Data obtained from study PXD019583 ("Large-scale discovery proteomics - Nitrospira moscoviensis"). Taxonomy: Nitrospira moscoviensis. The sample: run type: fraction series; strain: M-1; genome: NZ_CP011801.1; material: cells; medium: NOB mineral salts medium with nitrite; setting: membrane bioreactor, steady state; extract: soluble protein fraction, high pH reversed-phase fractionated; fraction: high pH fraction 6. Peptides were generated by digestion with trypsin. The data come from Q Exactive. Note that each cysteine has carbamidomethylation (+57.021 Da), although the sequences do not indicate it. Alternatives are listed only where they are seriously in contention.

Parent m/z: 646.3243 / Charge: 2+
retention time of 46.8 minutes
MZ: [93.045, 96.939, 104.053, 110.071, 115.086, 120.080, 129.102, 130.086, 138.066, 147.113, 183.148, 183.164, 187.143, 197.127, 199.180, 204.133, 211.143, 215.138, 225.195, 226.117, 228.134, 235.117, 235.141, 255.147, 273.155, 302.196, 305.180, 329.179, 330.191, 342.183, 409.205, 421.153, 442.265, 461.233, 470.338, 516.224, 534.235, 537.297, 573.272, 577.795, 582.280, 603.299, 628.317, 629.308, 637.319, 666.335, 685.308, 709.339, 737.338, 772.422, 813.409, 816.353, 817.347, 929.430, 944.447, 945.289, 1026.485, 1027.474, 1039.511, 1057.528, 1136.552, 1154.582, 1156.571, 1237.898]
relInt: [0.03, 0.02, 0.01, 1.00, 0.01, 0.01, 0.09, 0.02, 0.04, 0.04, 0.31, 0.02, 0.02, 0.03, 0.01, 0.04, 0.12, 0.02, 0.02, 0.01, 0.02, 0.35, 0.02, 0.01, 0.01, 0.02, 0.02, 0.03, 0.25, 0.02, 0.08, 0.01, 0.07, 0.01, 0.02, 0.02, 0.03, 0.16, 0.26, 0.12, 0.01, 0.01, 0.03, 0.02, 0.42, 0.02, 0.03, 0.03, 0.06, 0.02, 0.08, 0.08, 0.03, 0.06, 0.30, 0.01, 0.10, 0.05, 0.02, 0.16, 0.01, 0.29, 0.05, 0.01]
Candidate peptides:
#1 HPIMFEPLTGK + a sodium ion in place of a proton (+21.982 Da) (site open), 90%
Source protein: Plastocyanin-like domain-containing protein (NITMOv2_3660, A0A0K2GHG0)
Taxon: Nitrospira moscoviensis
Measured neutral mass: 1290.634 Da
Matched peaks:
| m/z | ion |
|---|---|
| 147.11 | y_1 |
| 204.13 | y_2 |
| 305.18 | y_3 |
| 666.34 | y_6 |
| 813.41 | y_7 |
| 944.45 | y_8 |
| 1057.53 | y_9 |
| 1154.58 | y_10 |
| 577.80 | y_10^2+ |
| 235.12 | b_2 |
| 573.27 | b_10^2+ |
| 129.10 | y_1-H2O |
| 130.09 | y_1-NH3 |
| 1039.51 | y_9-H2O |
| 330.19 | b_3-H2O |
| 461.23 | b_4-H2O |
| 637.32 | p-H2O^2+ |
| 183.15 | internal-PI-CO |
| 187.14 | internal-LT-CO |
| 197.13 | internal-LT-H2O |
| 211.14 | internal-PI |
| 215.14 | internal-LT |
| 342.18 | internal-PIM |
| 104.05 | Imm-M |
| 110.07 | Imm-H |
| 120.08 | Imm-F |